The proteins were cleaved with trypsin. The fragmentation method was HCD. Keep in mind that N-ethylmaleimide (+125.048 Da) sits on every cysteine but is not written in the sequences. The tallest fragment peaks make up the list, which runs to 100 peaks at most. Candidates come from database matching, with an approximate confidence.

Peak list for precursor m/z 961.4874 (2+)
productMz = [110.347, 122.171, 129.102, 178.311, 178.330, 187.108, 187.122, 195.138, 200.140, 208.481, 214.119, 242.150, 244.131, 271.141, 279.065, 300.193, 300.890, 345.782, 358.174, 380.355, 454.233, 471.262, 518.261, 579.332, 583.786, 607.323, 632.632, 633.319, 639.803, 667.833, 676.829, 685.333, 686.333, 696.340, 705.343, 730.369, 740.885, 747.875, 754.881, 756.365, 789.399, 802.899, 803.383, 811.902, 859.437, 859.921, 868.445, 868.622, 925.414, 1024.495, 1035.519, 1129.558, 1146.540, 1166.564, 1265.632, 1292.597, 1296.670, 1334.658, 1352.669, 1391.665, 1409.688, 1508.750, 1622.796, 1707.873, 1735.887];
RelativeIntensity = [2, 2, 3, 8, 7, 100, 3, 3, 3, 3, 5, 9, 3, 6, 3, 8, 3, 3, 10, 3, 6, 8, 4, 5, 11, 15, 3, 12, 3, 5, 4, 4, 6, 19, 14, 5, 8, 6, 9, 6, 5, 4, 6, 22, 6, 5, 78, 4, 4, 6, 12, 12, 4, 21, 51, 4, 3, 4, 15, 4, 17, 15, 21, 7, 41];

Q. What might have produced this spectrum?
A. LQVEHPTTEMVSGVNLPA (confidence 0.99)

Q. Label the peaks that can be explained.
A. 187.108 -> y2, 214.119 -> int VN, 242.150 -> b2, 244.131 -> int VSG, 271.141 -> int GVN, 300.193 -> y3, 358.174 -> int SGVN, 518.261 -> b9++, 579.332 -> a5, 583.786 -> b10++, 607.323 -> b5, 633.319 -> b11++, 667.833 -> b12-H2O++, 676.829 -> b12++, 696.340 -> b13-H2O++, 705.343 -> b13++, 754.881 -> b14++, 802.899 -> b15-H2O++, 803.383 -> b15-NH3++, 811.902 -> b15++, 859.437 -> b16-H2O++, 859.921 -> b16-NH3++, 868.445 -> b16++, 1035.519 -> b9, 1166.564 -> b10, 1265.632 -> b11, 1334.658 -> b12-H2O, 1352.669 -> b12, 1391.665 -> b13-H2O, 1409.688 -> b13, 1508.750 -> b14, 1622.796 -> b15, 1735.887 -> b16